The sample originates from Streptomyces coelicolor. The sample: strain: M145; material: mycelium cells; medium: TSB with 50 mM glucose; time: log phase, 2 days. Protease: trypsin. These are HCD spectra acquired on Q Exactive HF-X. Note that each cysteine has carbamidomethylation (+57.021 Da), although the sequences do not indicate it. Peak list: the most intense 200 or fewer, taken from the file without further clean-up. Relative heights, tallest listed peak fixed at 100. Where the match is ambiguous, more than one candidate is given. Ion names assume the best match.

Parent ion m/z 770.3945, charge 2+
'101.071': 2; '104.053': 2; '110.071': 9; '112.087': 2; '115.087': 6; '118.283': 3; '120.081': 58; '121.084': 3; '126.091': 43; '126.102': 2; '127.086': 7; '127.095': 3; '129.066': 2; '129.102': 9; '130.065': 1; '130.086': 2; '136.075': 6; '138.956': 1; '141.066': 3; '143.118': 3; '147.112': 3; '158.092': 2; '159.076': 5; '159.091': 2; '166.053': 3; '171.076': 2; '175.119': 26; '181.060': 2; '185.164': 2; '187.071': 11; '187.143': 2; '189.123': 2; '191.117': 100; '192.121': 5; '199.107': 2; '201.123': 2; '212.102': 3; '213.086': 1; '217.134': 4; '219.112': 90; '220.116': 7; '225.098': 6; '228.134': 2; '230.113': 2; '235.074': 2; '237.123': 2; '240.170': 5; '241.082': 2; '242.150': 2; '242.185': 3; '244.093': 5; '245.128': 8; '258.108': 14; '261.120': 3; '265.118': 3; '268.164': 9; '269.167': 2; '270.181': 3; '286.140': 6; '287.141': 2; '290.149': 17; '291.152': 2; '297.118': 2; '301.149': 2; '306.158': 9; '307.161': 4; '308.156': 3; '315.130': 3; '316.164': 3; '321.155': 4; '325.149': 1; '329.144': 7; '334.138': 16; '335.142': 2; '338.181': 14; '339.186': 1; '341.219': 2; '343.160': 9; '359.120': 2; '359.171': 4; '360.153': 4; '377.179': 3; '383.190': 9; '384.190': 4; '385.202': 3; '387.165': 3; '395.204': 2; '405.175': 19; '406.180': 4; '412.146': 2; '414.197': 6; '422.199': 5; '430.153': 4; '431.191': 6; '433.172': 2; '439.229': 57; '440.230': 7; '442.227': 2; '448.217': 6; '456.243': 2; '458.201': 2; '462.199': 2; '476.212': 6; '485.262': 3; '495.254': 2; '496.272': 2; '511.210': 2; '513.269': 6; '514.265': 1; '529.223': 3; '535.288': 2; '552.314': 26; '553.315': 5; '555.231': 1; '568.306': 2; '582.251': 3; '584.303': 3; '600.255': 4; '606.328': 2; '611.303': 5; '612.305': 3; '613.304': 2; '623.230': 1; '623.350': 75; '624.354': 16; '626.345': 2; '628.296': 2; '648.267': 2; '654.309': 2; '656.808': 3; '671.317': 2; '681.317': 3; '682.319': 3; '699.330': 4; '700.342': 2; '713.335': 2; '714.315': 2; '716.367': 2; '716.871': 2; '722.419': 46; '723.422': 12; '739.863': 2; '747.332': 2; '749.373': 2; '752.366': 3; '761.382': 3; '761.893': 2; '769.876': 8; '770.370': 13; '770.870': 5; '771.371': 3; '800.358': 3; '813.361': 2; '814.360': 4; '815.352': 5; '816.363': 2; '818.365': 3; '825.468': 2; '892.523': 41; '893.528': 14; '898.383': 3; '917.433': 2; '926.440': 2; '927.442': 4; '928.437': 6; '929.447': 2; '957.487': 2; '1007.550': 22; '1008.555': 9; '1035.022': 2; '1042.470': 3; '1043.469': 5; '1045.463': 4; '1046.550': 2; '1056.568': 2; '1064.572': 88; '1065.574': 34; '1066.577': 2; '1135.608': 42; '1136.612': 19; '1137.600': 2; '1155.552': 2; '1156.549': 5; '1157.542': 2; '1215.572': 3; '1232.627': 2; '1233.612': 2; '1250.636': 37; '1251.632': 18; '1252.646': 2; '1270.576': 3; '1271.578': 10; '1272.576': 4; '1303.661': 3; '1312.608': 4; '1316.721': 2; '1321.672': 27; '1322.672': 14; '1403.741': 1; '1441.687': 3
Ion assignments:
| m/z | ion |
|---|---|
| 175.119 | y1 +R |
| 338.181 | y2 +Y |
| 439.229 | y3 +T |
| 552.314 | y4 +I |
| 623.350 | y5 +A |
| 722.419 | y6 +V |
| 892.523 | y7 +K[Acetyl] |
| 1007.550 | y8 +D |
| 1064.572 | y9 +G |
| 1135.608 | y10 +A |
| 568.306 | y10^2 |
| 1250.636 | y11 +D |
| 1321.672 | y12 +A |
| 219.112 | b2 +AF |
| 290.149 | b3 +A |
| 405.175 | b4 +D |
| 476.212 | b5 +A |
| 648.267 | b7 +GD |
| 818.365 | b8 +K[Acetyl] |
| 917.433 | b9 +V |
| 158.092 | y1-NH3 |
| 321.155 | y2-NH3 |
| 422.199 | y3-NH3 |
| 535.288 | y4-NH3 |
| 606.328 | y5-NH3 |
| 1232.627 | y11-H2O |
| 1233.612 | y11-NH3 |
| 1303.661 | y12-H2O |
| 387.165 | b4-H2O |
| 458.201 | b5-H2O |
| 800.358 | b8-H2O |
| 191.117 | a2 |
| 377.179 | a4 |
| 448.217 | a5 |
| 761.382 | parent-H2O^2 |
| 101.071 | internal-AG-CO |
| 129.066 | internal-AG |
| 159.076 | internal-AD-CO |
| 187.071 | internal-AD |
| 237.123 | internal-TY-CO |
| 242.185 | internal-K[Acetyl]V-CO |
| 244.093 | internal-DAG |
| 258.108 | internal-ADA |
| 265.118 | internal-TY |
| 270.181 | internal-K[Acetyl]V |
| 286.140 | internal-DK[Acetyl] |
| 315.130 | internal-ADAG |
| 334.138 | internal-FAD |
| 341.219 | internal-K[Acetyl]VA |
| 343.160 | internal-GDK[Acetyl] |
| 359.120 | internal-DAGD |
| 414.197 | internal-AGDK[Acetyl] |
| 442.227 | internal-GDK[Acetyl]V |
| 456.243 | internal-DK[Acetyl]VA |
| 112.087 | R-NH3 immonium |
| 120.081 | F immonium |
| 126.091 | K(ac)-NH3 immonium |
| 136.075 | Y immonium |
| 143.118 | K(ac) immonium |
| 121.084 | F immonium iso1 |
| 127.095 | K(ac)-NH3 immonium iso1 |
| 192.121 | a2 iso1 |
| 220.116 | b2 iso1 |
| 287.141 | internal-DK[Acetyl] iso1 |
| 291.152 | b3 iso1 |
| 335.142 | internal-FAD iso1 |
| 339.186 | y2 iso1 |
| 406.180 | b4 iso1 |
| 440.230 | y3 iso1 |
| 553.315 | y4 iso1 |
| 624.354 | y5 iso1 |
| 723.422 | y6 iso1 |
| 893.528 | y7 iso1 |
| 1008.555 | y8 iso1 |
| 1065.574 | y9 iso1 |
| 1066.577 | y9 iso2 |
| 1136.612 | y10 iso1 |
| 1251.632 | y11 iso1 |
| 1252.646 | y11 iso2 |
| 1322.672 | y12 iso1 |
Best match: AFADAGDK[Acetyl]VAITYR
ID confidence: very strong, 99%
Alternative assignments: none
Modifications: acetylation on K8 | Molecular formula: C69H106N18O22 | Cleavages seen: 12 of 13 | Observed mass: 1538.774 Da | Order taken from the database: A1-F2